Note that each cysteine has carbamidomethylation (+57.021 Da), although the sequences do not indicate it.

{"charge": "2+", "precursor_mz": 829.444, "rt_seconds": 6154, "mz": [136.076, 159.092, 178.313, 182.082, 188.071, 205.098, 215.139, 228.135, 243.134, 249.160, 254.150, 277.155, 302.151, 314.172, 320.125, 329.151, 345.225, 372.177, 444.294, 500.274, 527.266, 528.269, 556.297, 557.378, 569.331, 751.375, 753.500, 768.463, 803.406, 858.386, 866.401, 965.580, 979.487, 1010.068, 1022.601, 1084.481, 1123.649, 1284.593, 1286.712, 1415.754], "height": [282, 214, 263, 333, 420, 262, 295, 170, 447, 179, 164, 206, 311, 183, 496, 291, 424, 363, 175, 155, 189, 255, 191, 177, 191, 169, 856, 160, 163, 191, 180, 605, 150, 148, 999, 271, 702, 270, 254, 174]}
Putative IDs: {"IEEYTGPDPVLVGRL": "firm"}
Modifications: none; Chemical formula: C75H120N18O24; Monoisotopic mass: 1656.8723 Da; Explained intensity: 48%; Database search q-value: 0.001; Protein match: Cadherin-11 (CDH11, P55287); Location: 63-77; Specificity: one end was not made by the enzyme
Assignments: y_3 (345.23); y_4 (444.29); y_5 (557.38); y_7 (753.50); y_9 (965.58); y_10 (1022.60); y_11 (1123.65); y_12 (1286.71); y_13 (1415.75); b_2 (243.13); b_3 (372.18); a_2 (215.14); immonium Y (136.08)

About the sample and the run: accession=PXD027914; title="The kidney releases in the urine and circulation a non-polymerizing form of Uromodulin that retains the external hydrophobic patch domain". Sample species: Homo sapiens. Recorded for this sample: method: Orbitrap Fusion Lumos, chymotrypsin digest, EThcD. The digestion used chymotrypsin. Note that fragmentation was by HCD.